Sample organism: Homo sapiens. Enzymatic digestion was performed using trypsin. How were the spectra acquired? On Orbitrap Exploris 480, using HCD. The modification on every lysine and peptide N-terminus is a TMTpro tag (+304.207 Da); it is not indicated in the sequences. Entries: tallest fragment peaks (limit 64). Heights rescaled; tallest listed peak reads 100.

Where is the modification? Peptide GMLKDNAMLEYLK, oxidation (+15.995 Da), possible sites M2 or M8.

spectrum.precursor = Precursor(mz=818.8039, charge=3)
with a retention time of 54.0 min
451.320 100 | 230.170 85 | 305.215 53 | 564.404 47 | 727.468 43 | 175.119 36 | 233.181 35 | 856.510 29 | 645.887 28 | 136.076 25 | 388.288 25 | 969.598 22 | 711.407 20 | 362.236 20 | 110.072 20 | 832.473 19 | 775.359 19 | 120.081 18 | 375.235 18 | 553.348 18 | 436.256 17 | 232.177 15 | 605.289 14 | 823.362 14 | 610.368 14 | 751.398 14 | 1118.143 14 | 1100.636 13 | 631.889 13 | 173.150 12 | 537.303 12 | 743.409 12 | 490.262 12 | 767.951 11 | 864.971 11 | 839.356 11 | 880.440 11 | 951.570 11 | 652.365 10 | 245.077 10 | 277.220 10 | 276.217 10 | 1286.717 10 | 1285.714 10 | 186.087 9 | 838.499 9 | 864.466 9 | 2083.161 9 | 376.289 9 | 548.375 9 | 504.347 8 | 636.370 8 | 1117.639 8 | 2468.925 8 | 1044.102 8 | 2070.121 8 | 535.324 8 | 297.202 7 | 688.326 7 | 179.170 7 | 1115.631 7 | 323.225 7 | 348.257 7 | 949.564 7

The fragment evidence, y6 at 1100.636 and y8 at 1285.714, agrees with M2 but not with M8. M2 carries the modification: GM[Oxidation]LKDNAMLEYLK.

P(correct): 99%
What each peak is: y1 (451.320) | y2 (564.404) | y3 (727.468) | y4 (856.510) | y5 (969.598) | y6 (1100.636) | y8 (1285.714) | b1 (362.236) | b8++ (743.409) | b10++ (864.466) | y4-H2O (838.499) | imm(Y) (136.076) | cleaved tag (305.215) | b10++ isotope (864.971) | y8 isotope (1286.717)